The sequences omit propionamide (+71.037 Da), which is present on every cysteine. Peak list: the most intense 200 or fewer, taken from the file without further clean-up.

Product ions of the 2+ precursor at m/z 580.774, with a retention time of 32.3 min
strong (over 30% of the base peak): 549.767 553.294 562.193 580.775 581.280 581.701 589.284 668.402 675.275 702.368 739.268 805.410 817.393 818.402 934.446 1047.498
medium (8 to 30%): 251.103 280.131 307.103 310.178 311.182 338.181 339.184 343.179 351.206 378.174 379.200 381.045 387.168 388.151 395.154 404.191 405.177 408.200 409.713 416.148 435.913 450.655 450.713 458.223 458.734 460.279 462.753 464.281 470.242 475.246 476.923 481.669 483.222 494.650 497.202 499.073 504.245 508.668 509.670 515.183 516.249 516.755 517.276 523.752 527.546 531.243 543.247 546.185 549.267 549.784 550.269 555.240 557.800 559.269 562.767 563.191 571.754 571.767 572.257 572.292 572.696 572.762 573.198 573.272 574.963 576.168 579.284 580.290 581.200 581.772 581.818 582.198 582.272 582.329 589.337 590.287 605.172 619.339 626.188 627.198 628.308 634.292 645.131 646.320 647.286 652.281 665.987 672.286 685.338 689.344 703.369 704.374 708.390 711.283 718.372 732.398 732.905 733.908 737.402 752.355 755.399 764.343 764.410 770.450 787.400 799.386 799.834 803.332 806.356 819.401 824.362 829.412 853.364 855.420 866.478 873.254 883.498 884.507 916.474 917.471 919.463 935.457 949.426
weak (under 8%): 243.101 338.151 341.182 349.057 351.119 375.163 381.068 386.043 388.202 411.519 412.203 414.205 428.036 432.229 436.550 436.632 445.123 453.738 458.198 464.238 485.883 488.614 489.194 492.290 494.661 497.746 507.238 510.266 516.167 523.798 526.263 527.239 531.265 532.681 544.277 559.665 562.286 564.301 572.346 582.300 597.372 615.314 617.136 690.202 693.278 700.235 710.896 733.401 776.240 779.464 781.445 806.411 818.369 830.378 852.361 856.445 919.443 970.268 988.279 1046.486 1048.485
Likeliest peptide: EDVDLNHYR
Est. probability: 99%
Formula: C49H73N15O18
Matched intensity: 18%
Cleavages seen: 7 of 8
Organism: Homo sapiens
Neutral mass: 1159.533 Da
Cleavage: one end was not made by the enzyme
Peak identities:
  338.18 y2
  339.18 y2 M+1
  343.18 y5-NH3 2+
  458.22 y3-NH3
  458.73 y7 2+
  475.25 y3
  507.24 y8-H2O 2+
  516.25 y8 2+
  516.76 y8 2+ M+1
  571.77 precursor-H2O 2+
  572.26 b5
  589.28 y4
  590.29 y4 M+1
  685.34 y5-NH3
  702.37 y5
  703.37 y5 M+1
  704.37 y5 M+2
  799.39 y6-H2O
  817.39 y6
  818.40 y6 M+1
  819.40 y6 M+2
  916.47 y7
  917.47 y7 M+1

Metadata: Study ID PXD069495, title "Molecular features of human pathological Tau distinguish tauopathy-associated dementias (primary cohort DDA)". The sample is from Homo sapiens. Sample conditions: material: cerebral cortex; clinical group: chronic traumatic encephalopathy; extract: sarkosyl-insoluble fraction. Digestion of the proteins employed trypsin. MS/MS acquired on timsTOF Pro.